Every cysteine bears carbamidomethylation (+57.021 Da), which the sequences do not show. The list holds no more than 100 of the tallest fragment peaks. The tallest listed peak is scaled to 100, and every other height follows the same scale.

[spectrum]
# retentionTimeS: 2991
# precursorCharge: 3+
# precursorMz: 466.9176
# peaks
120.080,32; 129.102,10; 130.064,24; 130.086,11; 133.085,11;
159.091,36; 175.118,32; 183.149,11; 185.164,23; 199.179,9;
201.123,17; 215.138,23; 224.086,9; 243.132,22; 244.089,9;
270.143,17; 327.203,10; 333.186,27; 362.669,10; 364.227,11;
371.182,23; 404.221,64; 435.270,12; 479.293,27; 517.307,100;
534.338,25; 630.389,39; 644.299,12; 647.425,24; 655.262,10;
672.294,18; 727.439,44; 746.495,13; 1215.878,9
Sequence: LEENWPLLASAR (99%)
Modifications: none; Monoisotopic mass: 1397.7303 Da; Precursor error: +0.5 ppm; Matched intensity: 58%; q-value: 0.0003; From protein: Coatomer subunit alpha (copa-1, Q9N4H7); Location: 808-819; Protein's organism: Caenorhabditis elegans; Order taken from the database: L1-E2, E3-W5, S10-A11
Labelled peaks: 159.09 -> immonium W | 175.12 -> y(1) | 215.14 -> a(2) | 243.13 -> b(2) | 244.09 -> EN internal | 333.19 -> y(3) | 364.23 -> y(7)++ | 404.22 -> y(4) | 517.31 -> y(5) | 630.39 -> y(6) | 644.30 -> a(5) | 655.26 -> b(5)-NH3 | 672.29 -> b(5) | 727.44 -> y(7)

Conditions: Derived from Caenorhabditis elegans. Sample conditions: material: embryos; treatment: heat stress (26 °C); extract: GFP-Trap immunoprecipitation. Peptides were generated by digestion with trypsin. The instrument was Orbitrap Exploris 480, and the fragmentation method was HCD.